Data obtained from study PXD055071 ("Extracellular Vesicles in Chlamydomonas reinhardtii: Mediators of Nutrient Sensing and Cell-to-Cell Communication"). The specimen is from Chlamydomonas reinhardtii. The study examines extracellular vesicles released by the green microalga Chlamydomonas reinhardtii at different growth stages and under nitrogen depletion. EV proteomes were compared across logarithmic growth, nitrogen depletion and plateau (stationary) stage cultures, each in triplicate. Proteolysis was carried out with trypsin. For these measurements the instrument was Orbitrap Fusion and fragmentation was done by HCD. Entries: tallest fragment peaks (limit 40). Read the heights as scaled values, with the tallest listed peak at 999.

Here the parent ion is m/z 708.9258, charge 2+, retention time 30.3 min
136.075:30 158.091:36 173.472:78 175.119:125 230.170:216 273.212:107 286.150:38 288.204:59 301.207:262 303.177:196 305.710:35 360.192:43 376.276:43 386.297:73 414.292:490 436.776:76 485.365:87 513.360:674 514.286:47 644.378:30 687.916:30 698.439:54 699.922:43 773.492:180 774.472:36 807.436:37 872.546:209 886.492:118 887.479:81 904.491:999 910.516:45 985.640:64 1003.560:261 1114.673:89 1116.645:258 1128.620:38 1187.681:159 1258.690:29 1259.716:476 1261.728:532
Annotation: y(1) +R = 175.12, y(3) +AG = 303.18, y(6) +VLE = 644.38, y(7) +Y = 807.44, y(8) +P = 904.49, y(9) +V = 1003.56, y(10) +L = 1116.65, b(1) +[TMT6plex]-A = 301.21, b(2) +L = 414.29, b(3) +V = 513.36, b(6) +PYV = 872.55, b(8) +LE = 1114.67, y(1)-NH3 = 158.09, y(3)-NH3 = 286.15, a(1) = 273.21, a(2) = 386.30, a(3) = 485.37, precursor-H2O++ = 699.92, internal-VPY = 360.19, Y immonium = 136.08, tag ion = 230.17
Leading candidate: [TMT6plex]-ALVPYVLEAGR - 0.99
Modified residues: a TMT 6/10/11-plex tag on the N-terminus
Molecular formula: C63[13C]4H110N15[15N]O17
Theoretical neutral mass: 1415.8339 Da
Mass error: +2.2 ppm
Share of listed intensity explained: 66%
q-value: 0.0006
Protein match: Pherophorin domain-containing protein (CHLRE_06g299150v5, A0A2K3DQU3)
Taxon: Chlamydomonas reinhardtii
Observed mass: 1415.837 Da
Order not fixed by the main ion series: L7-E8, A9-G10